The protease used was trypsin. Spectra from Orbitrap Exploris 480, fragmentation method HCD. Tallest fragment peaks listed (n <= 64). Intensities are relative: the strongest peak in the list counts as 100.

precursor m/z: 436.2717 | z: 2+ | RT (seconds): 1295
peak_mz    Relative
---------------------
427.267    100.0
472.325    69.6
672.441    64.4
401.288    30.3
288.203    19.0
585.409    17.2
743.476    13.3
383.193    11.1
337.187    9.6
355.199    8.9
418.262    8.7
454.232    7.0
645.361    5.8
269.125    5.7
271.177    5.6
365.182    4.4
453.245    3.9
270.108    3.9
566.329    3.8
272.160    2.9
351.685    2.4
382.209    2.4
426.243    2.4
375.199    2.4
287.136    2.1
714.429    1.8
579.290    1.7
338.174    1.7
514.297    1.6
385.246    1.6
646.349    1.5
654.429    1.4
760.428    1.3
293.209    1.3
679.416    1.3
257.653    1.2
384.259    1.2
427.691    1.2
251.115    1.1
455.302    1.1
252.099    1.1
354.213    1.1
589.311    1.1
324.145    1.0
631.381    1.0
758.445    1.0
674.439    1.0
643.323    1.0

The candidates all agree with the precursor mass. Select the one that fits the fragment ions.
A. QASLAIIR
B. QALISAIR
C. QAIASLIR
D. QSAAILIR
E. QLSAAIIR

Option A. Matched ions (b and y): 8 for A, 3 for B, 4 for C, 6 for D and 4 for E.

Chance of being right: 0.99
Fragment ions:
427.267 p-H2O 2+
472.325 y4
672.441 y6
401.288 y3
288.203 y2
585.409 y5
743.476 y7
383.193 b4-NH3
454.232 b5-NH3
269.125 b3-H2O
271.177 y2-NH3
453.245 b5-H2O
270.108 b3-NH3
566.329 b6-H2O
272.160 internal ASL
382.209 b4-H2O
287.136 b3
385.246 internal SLAI
654.429 y6-H2O
293.209 y5 2+
679.416 b7-H2O
384.259 y3-NH3
455.302 y4-NH3